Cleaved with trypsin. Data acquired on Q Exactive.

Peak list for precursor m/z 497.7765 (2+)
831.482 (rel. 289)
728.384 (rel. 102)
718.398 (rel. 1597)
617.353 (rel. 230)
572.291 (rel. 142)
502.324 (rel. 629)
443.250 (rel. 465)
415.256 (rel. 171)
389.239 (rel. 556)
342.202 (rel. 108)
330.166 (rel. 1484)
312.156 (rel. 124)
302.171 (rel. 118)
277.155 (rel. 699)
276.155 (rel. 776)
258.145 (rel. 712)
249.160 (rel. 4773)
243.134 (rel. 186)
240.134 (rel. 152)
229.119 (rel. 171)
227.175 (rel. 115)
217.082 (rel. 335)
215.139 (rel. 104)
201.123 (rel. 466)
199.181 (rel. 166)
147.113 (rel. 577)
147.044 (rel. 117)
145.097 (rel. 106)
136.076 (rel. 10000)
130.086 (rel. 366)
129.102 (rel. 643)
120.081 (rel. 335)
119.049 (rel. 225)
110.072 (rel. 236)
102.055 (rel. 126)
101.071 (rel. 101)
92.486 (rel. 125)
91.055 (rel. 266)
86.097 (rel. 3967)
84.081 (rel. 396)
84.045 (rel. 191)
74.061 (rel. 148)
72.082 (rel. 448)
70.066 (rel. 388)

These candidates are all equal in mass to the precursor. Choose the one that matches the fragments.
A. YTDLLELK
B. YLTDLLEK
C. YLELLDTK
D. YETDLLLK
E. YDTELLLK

Answer: B

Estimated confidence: near certain
Fragment ions: [(147.113, "y1"), (276.155, "y2"), (389.239, "y3"), (502.324, "y4"), (617.353, "y5"), (718.398, "y6"), (831.482, "y7"), (277.155, "b2"), (129.102, "y1-H2O"), (130.086, "y1-NH3"), (258.145, "y2-H2O"), (249.160, "a2"), (199.181, "internal LL-CO"), (201.123, "internal DL-CO"), (215.139, "internal LT"), (217.082, "internal TD"), (227.175, "internal LL"), (229.119, "internal DL"), (243.134, "internal LE"), (312.156, "internal LTD-H2O"), (330.166, "internal LTD"), (342.202, "internal DLL"), (443.250, "internal LTDL"), (74.061, "Imm-T"), (84.045, "Imm-E-H2O"), (84.081, "Imm-K-NH3"), (86.097, "Imm-L/I"), (102.055, "Imm-E"), (136.076, "Imm-Y")]